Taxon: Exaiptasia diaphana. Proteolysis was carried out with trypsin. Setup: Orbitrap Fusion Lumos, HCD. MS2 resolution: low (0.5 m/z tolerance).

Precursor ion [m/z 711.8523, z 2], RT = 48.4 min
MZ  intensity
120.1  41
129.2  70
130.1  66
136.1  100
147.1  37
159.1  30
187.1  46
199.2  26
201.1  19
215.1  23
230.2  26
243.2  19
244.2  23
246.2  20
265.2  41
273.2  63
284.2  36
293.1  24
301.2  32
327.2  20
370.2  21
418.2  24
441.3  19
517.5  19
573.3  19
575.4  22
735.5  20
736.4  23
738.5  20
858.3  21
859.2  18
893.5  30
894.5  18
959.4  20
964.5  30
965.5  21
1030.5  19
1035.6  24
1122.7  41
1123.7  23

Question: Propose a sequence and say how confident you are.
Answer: NWSAAGTAFVEAAK (confidence 0.99)

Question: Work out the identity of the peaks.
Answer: 120.1 = F immonium; 129.2 = y1-H2O; 147.1 = y1; 159.1 = W immonium; 201.1 = y2-NH3; 273.2 = a2; 284.2 = b2-NH3; 301.2 = b2; 370.2 = b3-H2O; 418.2 = y4; 441.3 = b4-H2O; 517.5 = y5; 735.5 = y7; 893.5 = y9; 894.5 = y9 iso1; 964.5 = y10; 965.5 = y10 iso1; 1035.6 = y11; 1122.7 = y12; 1123.7 = y12 iso1

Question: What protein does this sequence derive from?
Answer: Alpha-soluble NSF attachment protein (A0A913Y4U7), residues 54 to 67.

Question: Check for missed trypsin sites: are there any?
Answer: No missed cleavages.

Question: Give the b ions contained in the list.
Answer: b2.

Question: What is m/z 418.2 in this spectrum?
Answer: That peak, m/z 418.2, is y4: the last 4 residues (EAAK), charge 1+.